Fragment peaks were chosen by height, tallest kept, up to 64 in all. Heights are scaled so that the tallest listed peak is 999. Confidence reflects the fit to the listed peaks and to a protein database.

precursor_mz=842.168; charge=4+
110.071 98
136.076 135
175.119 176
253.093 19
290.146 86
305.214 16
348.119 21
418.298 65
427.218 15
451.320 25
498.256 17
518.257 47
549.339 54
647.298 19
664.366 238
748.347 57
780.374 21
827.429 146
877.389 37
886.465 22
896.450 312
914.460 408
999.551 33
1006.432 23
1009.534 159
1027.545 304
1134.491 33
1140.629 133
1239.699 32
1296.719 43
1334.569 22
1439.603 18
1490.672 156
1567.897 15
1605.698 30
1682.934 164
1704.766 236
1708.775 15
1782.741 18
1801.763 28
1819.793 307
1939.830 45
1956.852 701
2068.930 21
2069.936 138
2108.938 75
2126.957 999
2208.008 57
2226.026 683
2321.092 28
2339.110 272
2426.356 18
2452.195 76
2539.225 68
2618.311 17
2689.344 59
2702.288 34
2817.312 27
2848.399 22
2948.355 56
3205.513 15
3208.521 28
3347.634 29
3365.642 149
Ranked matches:
  (+304.21)-IMDYSLLVGIHDVDRAEQEETEVEDR	high, 99%
Calculated monoisotopic mass: 3364.6418 Da; Backbone bonds with an ion: 23 of 25; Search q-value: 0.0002; Species: Rattus norvegicus; Precursor neutral mass: 3364.643 Da; Order taken from the database: A16-E17, V23-E24
Annotation: 110.071 [imm. H]; 136.076 [imm. Y]; 175.119 [y1]; 253.093 [internal HD]; 290.146 [y2]; 305.214 [cleaved tag]; 418.298 [b1]; 518.257 [y4]; 549.339 [b2]; 647.298 [y5]; 664.366 [b3]; 748.347 [y6]; 780.374 [y20+++]; 827.429 [b4]; 877.389 [y7]; 886.465 [a5]; 896.450 [b5-H2O]; 914.460 [b5]; 999.551 [a6]; 1006.432 [y8]; 1009.534 [b6-H2O]; 1027.545 [b6]; 1134.491 [y9]; 1140.629 [b7]; 1239.699 [b8]; 1296.719 [b9]; 1334.569 [y11]; 1490.672 [y12]; 1605.698 [y13]; 1704.766 [y14]; 1819.793 [y15]; 1939.830 [y16-NH3]; 1956.852 [y16]; 2069.936 [y17]; 2108.938 [y18-H2O]; 2126.957 [y18]; 2208.008 [y19-H2O]; 2226.026 [y19]; 2321.092 [y20-H2O]; 2339.110 [y20]; 2452.195 [y21]; 2539.225 [y22]; 2618.311 [b20]; 2702.288 [y23]; 2817.312 [y24]; 2848.399 [b22]; 2948.355 [y25]; 3365.642 [precursor]

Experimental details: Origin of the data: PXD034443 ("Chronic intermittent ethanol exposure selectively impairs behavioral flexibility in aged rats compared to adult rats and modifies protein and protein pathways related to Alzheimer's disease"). Sample species: Rattus norvegicus. Proteolytic enzyme: trypsin. Spectra were acquired on Q Exactive HF.